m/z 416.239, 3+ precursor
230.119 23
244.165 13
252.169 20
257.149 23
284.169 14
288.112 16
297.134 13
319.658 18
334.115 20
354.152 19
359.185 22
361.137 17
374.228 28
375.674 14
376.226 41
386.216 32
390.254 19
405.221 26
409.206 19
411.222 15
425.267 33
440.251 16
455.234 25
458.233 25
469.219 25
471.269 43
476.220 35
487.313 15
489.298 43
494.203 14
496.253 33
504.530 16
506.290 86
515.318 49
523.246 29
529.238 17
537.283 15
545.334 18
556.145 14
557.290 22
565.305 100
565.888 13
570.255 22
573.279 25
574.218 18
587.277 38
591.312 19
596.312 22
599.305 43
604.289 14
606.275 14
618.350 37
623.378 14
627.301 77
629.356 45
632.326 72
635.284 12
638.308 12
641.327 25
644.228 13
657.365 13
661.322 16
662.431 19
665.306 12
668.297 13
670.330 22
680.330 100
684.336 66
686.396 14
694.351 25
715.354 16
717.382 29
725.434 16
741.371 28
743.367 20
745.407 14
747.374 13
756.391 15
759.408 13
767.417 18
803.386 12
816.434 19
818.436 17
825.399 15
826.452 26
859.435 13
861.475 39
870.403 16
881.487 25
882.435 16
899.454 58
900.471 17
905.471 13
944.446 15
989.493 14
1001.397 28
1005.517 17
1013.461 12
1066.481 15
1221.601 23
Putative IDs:
* LKSSVNELTQK: 90%
Modified residues: none | Calculated mass: 1245.6929 Da | Share of listed intensity explained: 12% | Cleavages seen: 5 of 10 | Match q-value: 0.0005 | Source protein: Early endosome antigen 1 (EEA1, Q15075) | Residues: 293-303 | Observed mass: 1245.695 Da | Stretches of unproven order: L1-K2, S3-V5, T9-K11
Identified fragments: y3 at 376.226 | y4 at 489.298 | b5 at 515.318 | y5 at 618.350 | b6 at 629.356 | y6-17 at 715.354 | b7-17 at 741.371 | y8-18 at 900.471 | y9 at 1005.517

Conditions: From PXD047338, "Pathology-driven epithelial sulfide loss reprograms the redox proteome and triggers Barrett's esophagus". Sample from Homo sapiens. The sample: material: esophageal biopsy. Peptides were produced with trypsin as the protease. Instrument = timsTOF Pro 2.